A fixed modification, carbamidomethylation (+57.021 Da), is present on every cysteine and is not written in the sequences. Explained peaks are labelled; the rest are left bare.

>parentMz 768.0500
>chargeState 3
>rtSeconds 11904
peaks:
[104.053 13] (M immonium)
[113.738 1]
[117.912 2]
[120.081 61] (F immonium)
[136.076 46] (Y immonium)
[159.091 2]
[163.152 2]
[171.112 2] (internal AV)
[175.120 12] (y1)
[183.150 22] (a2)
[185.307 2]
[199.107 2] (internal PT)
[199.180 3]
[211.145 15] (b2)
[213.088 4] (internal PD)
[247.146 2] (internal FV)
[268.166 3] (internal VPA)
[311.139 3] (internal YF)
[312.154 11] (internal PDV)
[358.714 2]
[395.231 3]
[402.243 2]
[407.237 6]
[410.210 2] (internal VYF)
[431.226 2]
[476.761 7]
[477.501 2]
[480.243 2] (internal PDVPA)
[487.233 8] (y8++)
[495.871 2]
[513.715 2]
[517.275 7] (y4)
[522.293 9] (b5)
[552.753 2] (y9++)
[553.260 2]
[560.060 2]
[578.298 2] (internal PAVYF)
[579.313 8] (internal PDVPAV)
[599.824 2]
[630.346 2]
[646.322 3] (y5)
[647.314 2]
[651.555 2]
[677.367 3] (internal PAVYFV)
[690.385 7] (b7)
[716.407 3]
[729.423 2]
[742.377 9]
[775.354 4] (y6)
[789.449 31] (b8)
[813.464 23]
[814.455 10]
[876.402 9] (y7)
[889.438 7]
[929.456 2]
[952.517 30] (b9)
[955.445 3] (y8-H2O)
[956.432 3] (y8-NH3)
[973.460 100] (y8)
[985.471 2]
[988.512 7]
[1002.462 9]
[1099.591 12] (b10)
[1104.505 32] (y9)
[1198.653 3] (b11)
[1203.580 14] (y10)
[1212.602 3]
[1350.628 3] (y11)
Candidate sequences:
#1 PIPDVPAVYFVMPTEENIDR (90%)
Elemental formula: C105H160N24O32S
Theoretical neutral mass: 2301.1351 Da
Matched intensity: 79%
Protein: Sec1 family domain-containing protein 1 (SCFD1, Q8WVM8)
Protein positions: 82-101
Measured neutral mass: 2301.128 Da
Stretches of unproven order: P1-I2, P3-V5, P6-A7, N17-D19

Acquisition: The sample analysed here came from Homo sapiens. Dissociation method: HCD.